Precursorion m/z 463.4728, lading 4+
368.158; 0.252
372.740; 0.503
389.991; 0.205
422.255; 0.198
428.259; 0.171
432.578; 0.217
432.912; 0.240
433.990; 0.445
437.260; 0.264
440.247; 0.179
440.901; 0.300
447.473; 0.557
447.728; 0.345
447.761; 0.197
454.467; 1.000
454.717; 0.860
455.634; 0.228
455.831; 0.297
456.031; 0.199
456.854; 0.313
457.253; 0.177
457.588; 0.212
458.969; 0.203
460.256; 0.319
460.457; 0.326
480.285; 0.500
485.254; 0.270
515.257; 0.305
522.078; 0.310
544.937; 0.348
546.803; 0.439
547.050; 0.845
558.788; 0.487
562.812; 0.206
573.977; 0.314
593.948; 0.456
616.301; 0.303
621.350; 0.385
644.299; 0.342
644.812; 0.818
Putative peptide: AM[+15.9949]RSTGDFSKQSTKQY
Posterior probability: 0.90
Alternative assignments: none found
Modifications: oxidation on M2; Molecular formula: C77H123N23O28S; Mass error: -0.4 ppm; Share of listed intensity explained: 28%; Bonds covered: 6 of 15; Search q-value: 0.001; Protein: FAD-binding domain-containing protein (CHLRE_16g690431v5, A8JAG1); Location: 382-397; Stretches of unproven order: R3-T5, S9-Y16
What each peak is:
y8++	485.254
y9++	558.788
y10++	616.301
y11++	644.812
y14+++	544.937
y15+++	593.948
b7++	368.158
p-CH4SO++++	447.473
p-H2O++++	458.969
p-CH4SO++++ iso1	447.728

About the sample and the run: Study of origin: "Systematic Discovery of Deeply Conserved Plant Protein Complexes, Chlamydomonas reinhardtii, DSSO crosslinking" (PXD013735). Sample organism: Chlamydomonas reinhardtii. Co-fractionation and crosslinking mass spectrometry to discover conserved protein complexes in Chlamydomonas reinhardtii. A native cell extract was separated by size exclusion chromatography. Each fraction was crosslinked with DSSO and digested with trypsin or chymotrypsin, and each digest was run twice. Sample conditions: run type: fraction series; strain: UTEX 90; material: whole-cell native extract; treatment: DSSO crosslinking (0.5 mM, 1 hour); extract: size exclusion chromatography fraction of native extract; fraction: SEC fraction 14. Protein digestion was performed with chymotrypsin. Acquisition details: instrument Orbitrap Fusion Lumos, fragmentation CID.